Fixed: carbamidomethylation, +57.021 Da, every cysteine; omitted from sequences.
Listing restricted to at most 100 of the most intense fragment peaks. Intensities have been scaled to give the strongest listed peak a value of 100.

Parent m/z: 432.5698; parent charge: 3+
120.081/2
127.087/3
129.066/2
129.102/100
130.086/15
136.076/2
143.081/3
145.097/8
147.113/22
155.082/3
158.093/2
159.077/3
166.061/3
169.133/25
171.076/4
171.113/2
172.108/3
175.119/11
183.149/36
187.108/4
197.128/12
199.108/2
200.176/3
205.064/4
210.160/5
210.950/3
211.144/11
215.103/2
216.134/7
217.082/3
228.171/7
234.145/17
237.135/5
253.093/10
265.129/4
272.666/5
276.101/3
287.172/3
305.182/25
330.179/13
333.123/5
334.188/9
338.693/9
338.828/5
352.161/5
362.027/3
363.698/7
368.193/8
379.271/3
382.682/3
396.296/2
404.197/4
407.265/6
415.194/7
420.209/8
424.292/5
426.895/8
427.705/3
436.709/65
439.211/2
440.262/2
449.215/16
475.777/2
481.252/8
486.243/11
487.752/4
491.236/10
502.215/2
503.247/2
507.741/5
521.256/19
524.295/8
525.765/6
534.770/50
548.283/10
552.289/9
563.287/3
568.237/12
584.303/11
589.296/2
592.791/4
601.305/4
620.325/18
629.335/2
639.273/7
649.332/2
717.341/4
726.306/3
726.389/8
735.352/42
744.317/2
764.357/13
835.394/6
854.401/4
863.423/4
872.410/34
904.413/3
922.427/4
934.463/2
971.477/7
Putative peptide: PVHDVTDASKVK
Chance of being right: 99%
Molecular formula: C56H94N16O19
Monoisotopic mass: 1294.6881 Da
Error: -0.4 ppm
Bonds covered: 10 of 11
From protein: Filamin-A (FLNA, P21333)
Protein's organism: Homo sapiens
Measured neutral mass: 1294.688 Da
Cleavage: one end was not made by the enzyme
Residues whose order the peaks leave open: P1-V2
Fragment annotation: y1 (147.11) | b2 (197.13) | b3 (334.19) | b4 (449.22) | b5 (548.28) | b6 (649.33) | b7 (764.36) | b7 2+ (382.68) | b8 (835.39) | b9 (922.43) | b10 2+ (525.77) | y1-H2O (129.10) | y1-NH3 (130.09) | y2-H2O (228.17) | b9-H2O (904.41) | a2 (169.13) | p-NH3 3+ (426.90)

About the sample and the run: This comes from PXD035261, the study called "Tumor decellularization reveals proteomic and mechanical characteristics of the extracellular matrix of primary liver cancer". This one is from Homo sapiens. Protease used: trypsin. For these measurements the instrument was Orbitrap Fusion Lumos and fragmentation was done by HCD.